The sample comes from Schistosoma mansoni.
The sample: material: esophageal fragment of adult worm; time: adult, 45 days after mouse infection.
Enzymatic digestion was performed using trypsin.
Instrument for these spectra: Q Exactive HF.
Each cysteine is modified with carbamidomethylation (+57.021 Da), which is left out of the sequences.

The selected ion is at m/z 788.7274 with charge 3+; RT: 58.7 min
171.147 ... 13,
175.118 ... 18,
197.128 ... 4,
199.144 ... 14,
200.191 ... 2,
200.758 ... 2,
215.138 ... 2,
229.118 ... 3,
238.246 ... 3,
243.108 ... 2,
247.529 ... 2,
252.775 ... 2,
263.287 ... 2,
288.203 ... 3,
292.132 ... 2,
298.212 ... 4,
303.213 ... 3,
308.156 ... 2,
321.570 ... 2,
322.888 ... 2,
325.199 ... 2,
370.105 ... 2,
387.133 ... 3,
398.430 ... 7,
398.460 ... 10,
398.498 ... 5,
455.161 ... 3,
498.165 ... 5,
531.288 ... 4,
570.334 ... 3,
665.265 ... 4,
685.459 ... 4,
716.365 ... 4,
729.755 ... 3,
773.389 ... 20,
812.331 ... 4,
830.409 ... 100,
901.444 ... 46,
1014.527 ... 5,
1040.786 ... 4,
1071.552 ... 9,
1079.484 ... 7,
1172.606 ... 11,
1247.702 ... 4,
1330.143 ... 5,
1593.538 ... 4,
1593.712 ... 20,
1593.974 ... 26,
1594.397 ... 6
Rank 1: VVVEGSDTYELTGLAGGGQQIDR [almost certain]
Monoisotopic mass: 2363.1605 Da | Precursor error: -0.0 ppm | Matched intensity: 64% | Bonds covered: 12 of 22 | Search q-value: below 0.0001 | Source protein: Putative atp synthase subunit d (G4VGY6) | Taxon: Schistosoma mansoni
Marked peaks: 830.409 -> y8; 901.444 -> y9; 773.389 -> y7; 175.118 -> y1; 199.144 -> b2; 171.147 -> a2; 1172.606 -> y12; 1071.552 -> y11; 1079.484 -> b10; 1014.527 -> y10; 197.128 -> internal LT-H2O; 531.288 -> y4; 716.365 -> y6; 298.212 -> b3; 229.118 -> internal VE; 215.138 -> internal LT; 243.108 -> internal GGQ